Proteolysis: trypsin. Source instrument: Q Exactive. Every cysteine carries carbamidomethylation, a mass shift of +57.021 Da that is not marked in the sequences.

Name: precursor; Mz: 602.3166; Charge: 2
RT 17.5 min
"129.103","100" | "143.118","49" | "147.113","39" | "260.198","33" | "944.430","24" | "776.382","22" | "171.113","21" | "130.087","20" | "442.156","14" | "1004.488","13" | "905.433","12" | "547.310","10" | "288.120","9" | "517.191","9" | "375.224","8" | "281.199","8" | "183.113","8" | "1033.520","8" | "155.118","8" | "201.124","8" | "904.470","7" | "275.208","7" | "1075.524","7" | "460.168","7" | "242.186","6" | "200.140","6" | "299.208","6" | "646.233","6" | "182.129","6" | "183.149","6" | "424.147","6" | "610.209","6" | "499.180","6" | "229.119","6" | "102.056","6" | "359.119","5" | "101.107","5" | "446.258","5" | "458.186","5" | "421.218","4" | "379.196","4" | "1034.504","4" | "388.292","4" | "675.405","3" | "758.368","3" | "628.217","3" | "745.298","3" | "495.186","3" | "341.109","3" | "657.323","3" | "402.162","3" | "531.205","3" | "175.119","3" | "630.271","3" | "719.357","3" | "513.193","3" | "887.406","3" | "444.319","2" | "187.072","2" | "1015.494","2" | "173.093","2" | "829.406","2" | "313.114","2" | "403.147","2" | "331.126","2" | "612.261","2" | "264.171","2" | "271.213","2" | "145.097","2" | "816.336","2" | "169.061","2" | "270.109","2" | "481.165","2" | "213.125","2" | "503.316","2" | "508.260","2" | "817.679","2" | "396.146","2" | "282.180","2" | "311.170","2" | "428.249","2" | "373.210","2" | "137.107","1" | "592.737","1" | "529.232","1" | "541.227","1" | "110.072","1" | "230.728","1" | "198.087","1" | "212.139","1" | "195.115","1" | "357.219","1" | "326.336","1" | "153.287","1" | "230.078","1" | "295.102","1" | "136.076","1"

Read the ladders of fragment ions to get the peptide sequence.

Precursor m/z 602.3166, charge 2+, neutral mass 1202.619 Da.

In the y series, reading runs from the C-terminus and begins at water plus a proton (19.018):
y1 147.113: +128.095 = K
y2 260.198: +113.085 = L/I
y3 375.224: +115.026 = D
y4 446.258: +71.034 = A
y5 547.310: +101.052 = T
y7 719.357: +172.047 = a gap consistent with D + G
y8 776.382: +57.025 = G
y9 905.433: +129.051 = E
y10 1004.488: +99.055 = V
y11 1075.524: +71.036 = A
From the last y ion up to MH+: 128.10 = K

b ions in order from the N-terminus, measured from a proton (1.007):
b2 200.140: +199.133 = a gap consistent with A + K
b3 299.208: +99.068 = V
b4 428.249: +129.041 = E
b ion 657.323: +229.074 = a gap consistent with D + N
b ion 758.368: +101.045 = T
b ion 829.406: +71.038 = A
b ion 944.430: +115.024 = D
Delta mass, final b ion to full peptide (MH+ minus water): 241.19 = a gap consistent with K + L/I

That gives KAVEG[172.047 Da]TADLK; these steps do not settle the rest. Read L as L or I.

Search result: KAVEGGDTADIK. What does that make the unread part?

The gap of 172.047 is GD, calculated 172.048.
The peptide's calculated mass is 1202.614 Da.

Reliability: 99%
Ion assignments: 147.113 = y1 +K, 260.198 = y2 +I, 375.224 = y3 +D, 446.258 = y4 +A, 547.310 = y5 +T, 719.357 = y7 +GD, 776.382 = y8 +G, 905.433 = y9 +E, 1004.488 = y10 +V, 1075.524 = y11 +A, 200.140 = b2 +KA, 299.208 = b3 +V, 428.249 = b4 +E, 657.323 = b7 +GGD, 758.368 = b8 +T, 829.406 = b9 +A, 944.430 = b10 +D, 129.103 = y1-H2O, 130.087 = y1-NH3, 242.186 = y2-H2O, 357.219 = y3-H2O, 887.406 = y9-H2O, 182.129 = b2-H2O, 183.113 = b2-NH3, 281.199 = b3-H2O, 282.180 = b3-NH3, 101.107 = a1, 271.213 = a3, 230.078 = internal-GGD, 270.109 = internal-DTA-H2O, 288.120 = internal-DTA, 331.126 = internal-GGDT, 359.119 = internal-EGGD, 403.147 = internal-DTAD, 102.056 = immonium E